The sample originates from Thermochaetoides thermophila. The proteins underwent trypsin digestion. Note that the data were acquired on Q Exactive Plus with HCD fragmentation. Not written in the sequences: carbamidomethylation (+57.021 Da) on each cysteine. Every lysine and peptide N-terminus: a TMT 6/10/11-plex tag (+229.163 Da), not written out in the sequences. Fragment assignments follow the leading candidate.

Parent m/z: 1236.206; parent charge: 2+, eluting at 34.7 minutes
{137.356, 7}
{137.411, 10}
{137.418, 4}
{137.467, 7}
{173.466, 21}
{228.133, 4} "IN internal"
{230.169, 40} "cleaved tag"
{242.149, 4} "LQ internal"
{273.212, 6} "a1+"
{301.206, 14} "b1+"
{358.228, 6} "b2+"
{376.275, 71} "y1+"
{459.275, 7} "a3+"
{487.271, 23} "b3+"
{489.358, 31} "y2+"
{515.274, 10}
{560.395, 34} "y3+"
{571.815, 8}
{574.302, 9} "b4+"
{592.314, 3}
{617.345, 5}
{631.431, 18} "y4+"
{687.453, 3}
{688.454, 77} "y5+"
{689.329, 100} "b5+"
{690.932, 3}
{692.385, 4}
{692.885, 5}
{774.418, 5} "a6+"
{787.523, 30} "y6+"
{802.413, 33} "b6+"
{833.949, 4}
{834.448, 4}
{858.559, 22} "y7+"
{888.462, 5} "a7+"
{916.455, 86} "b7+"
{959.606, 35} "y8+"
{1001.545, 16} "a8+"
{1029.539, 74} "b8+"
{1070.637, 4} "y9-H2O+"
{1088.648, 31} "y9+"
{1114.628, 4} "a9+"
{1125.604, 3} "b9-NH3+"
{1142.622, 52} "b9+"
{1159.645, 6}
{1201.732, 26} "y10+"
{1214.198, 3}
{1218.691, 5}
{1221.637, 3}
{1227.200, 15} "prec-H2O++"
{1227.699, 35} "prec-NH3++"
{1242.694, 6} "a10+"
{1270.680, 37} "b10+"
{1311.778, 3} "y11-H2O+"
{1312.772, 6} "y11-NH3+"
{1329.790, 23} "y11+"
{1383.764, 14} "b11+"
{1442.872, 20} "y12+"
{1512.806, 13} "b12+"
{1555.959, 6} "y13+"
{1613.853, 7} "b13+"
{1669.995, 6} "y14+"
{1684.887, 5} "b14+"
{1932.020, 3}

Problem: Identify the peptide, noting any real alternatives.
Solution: AGESDINILQLETAVGAAIK
Assignment confidence: almost certain, 99%

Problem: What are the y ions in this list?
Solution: y1, y2, y3, y4, y5, y6, y7, y8, y9, y10, y11, y12, y13 and y14.

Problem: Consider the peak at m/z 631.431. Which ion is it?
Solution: m/z 631.431: y4+, the last 4 residues (AAIK), charge 1+.

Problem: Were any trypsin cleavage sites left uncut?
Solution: No, none.

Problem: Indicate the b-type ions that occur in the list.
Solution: b1, b2, b3, b4, b5, b6, b7, b8, b9, b10, b11, b12, b13 and b14.